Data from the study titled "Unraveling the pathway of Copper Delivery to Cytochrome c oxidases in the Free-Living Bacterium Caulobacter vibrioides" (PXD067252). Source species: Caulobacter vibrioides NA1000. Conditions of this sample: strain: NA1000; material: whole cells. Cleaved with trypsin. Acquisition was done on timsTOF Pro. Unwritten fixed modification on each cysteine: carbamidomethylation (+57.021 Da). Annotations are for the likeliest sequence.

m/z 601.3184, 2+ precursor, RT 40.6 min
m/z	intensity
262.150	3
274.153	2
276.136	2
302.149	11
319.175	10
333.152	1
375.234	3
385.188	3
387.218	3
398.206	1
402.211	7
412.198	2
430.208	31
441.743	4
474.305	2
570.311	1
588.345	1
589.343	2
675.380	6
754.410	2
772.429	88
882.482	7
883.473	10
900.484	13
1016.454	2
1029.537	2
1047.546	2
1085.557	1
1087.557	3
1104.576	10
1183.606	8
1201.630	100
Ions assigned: y2 = 262.15, a3 = 274.15, internal FQ = 276.14, b3 = 302.15, internal GFQ = 333.15, y3 = 375.23, a4 = 402.21, b4-H2O = 412.20, b4 = 430.21, y8-H2O++ = 441.74, y4 = 474.31, y5 = 588.35, y6 = 675.38, y7-H2O = 754.41, y7 = 772.43, y8-H2O = 882.48, y8 = 900.48, y9-H2O = 1029.54, y9 = 1047.55, y10-NH3 = 1087.56, y10 = 1104.58, precursor = 1201.63
Interpretation: PGFQPSNVLSR [very strong]
Modified residues: none; Chemical formula: C53H84N16O16; Calculated monoisotopic mass: 1200.6251 Da; Protein: TonB-dependent outer membrane receptor (CCNA_01738, A0A0H3C848); Taxon: Caulobacter vibrioides